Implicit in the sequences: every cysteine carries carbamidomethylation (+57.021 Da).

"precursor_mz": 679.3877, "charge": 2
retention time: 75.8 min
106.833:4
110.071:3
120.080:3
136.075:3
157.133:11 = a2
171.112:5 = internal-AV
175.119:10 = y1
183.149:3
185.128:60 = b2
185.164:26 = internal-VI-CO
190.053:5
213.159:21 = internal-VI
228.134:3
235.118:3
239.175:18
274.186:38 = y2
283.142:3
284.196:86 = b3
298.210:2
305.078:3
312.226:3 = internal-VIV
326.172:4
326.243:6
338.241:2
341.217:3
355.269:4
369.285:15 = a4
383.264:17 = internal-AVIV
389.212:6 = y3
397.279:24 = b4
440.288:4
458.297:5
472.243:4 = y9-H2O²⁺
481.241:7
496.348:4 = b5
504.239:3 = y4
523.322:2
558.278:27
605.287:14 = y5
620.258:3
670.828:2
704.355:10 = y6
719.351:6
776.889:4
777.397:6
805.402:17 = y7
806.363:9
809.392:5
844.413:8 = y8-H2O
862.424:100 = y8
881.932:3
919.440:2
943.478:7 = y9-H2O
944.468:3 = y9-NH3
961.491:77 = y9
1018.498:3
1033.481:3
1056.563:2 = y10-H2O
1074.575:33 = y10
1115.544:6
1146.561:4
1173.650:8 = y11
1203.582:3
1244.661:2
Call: IAVIVGTVTDDVR
ID confidence: 0.99
Monoisotopic mass: 1356.7613 Da | Cleavages seen: 11 of 12 | Neutral mass: 1356.761 Da | Order not shown by the fragments: I1-A2

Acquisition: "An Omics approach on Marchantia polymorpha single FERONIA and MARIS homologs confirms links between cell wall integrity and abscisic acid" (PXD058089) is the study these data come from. Organism of origin: Marchantia polymorpha. Conditions of this sample: run type: fraction series; material: thallus with rhizoids; pooled conditions: Tak-1, Tak-2, Mpfer-1, Mpmri-1; extract: strong cation exchange fractionation; fraction: SCX fraction 6. Peptides were produced with trypsin as the protease. The instrument was Q Exactive Plus, and the fragmentation method was HCD.